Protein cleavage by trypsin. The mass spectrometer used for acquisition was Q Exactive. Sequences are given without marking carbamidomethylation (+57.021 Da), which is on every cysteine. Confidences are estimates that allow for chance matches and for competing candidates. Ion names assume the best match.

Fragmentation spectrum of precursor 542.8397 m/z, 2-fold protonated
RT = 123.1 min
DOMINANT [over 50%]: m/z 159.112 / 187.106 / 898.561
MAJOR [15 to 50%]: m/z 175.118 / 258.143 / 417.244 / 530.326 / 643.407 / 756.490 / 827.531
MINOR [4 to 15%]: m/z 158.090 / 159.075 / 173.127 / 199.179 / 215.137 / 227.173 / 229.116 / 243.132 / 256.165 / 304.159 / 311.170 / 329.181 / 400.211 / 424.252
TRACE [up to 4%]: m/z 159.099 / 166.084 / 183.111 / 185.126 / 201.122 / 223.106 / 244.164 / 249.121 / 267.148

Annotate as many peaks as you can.
175.118 -> y1 +R | 304.159 -> y2 +E | 417.244 -> y3 +L | 530.326 -> y4 +L | 643.407 -> y5 +L | 756.490 -> y6 +L | 827.531 -> y7 +A | 898.561 -> y8 +A | 187.106 -> b2 +SV | 258.143 -> b3 +A | 329.181 -> b4 +A | 158.090 -> y1-NH3 | 400.211 -> y3-NH3 | 311.170 -> b4-H2O | 424.252 -> b5-H2O | 159.112 -> a2 | 185.126 -> int. AL | 199.179 -> int. LL-CO | 215.137 -> int. LE-CO | 227.173 -> int. LL | 243.132 -> int. LE | 256.165 -> int. AAL

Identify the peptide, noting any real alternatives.
  SVAALLLLER | 0.99

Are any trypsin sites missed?
None were missed.